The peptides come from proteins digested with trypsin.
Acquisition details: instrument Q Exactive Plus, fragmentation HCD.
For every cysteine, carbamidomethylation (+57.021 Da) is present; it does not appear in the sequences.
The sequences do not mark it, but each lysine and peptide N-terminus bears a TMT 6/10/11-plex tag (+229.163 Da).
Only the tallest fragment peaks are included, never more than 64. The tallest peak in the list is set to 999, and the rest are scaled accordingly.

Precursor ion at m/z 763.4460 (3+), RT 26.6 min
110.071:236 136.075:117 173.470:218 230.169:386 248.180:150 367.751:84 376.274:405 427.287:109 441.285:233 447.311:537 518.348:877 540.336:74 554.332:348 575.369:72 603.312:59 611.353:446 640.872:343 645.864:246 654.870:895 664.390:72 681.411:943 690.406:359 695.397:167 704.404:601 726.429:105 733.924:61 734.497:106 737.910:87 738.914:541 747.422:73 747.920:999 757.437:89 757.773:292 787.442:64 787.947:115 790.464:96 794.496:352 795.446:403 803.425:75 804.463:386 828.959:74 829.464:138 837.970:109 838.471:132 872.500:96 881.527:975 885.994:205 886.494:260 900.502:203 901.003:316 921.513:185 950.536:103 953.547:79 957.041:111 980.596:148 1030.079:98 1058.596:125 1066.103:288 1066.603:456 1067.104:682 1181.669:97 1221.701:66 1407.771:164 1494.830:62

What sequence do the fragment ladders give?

With m/z 763.4460 and charge 3+, the precursor has a neutral mass of 2287.316 Da.

Reading the y ions from the C-terminus, with water plus a proton (19.018) as the start:
y1 376.274: +357.256 = K(+229.16)
y2 447.311: +71.037 = A
y3 518.348: +71.037 = A
y4 681.411: +163.063 = Y
y5 794.496: +113.085 = L/I
y6 881.527: +87.031 = S
y7 980.596: +99.069 = V
y9 1181.669: +201.073 = a gap consistent with N + S
y11 1407.771: +226.102 = a gap consistent with E + P
Subtracting the last y ion from MH+: 880.55 = residues left unassigned

b ions in order from the N-terminus, measured from a proton (1.007):
b2 734.497: +733.490 = a gap consistent with F + K(+229.16), after taking off the terminal +229.16
b 1221.701: +487.204 = residues left unassigned
b 1494.830: +273.129 = a gap consistent with C(+57.02) + L/I, or S + W

Across the two ladders, b 734.497 to the complement of y 1407.771: 147.06 = F
Across the two ladders, b 1221.701 to the complement of y 1181.669: 114.04 = N
Across the two ladders, b 1221.701 to the complement of y 980.596: 87.03 = S

Together the steps give [733.490 Da]F[226.102 Da]NSVSLYAAK, with each open stretch written as its mass. Leu and Ile weigh the same, so both are written L.

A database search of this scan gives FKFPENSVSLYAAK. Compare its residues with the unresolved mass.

Gap 733.490 -> (tmt)-FK(tmt) (733.489)
Gap 226.102 -> PE (226.095)
The peptide's calculated mass is 2287.318 Da.

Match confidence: 0.99
Peak identities: 136.075: imm(Y); 230.169: cleaved tag; 367.751: b2^2; 376.274: y1; 441.285: b3^2; 447.311: y2; 518.348: y3; 554.332: b5^2; 611.353: b6^2; 645.864: b7-H2O^2; 654.870: b7^2; 664.390: y4-NH3; 681.411: y4; 695.397: b8-H2O^2; 704.404: b8^2; 734.497: b2; 738.914: b9-H2O^2; 747.920: b9^2; 757.437: parent-H2O^3; 757.773: parent-NH3^3; 794.496: y5; 804.463: b10^2; 881.527: y6; 885.994: b11^2; 886.494: b11^2 isotope; 921.513: b12^2; 980.596: y7; 1181.669: y9; 1221.701: b6; 1407.771: y11; 1494.830: b9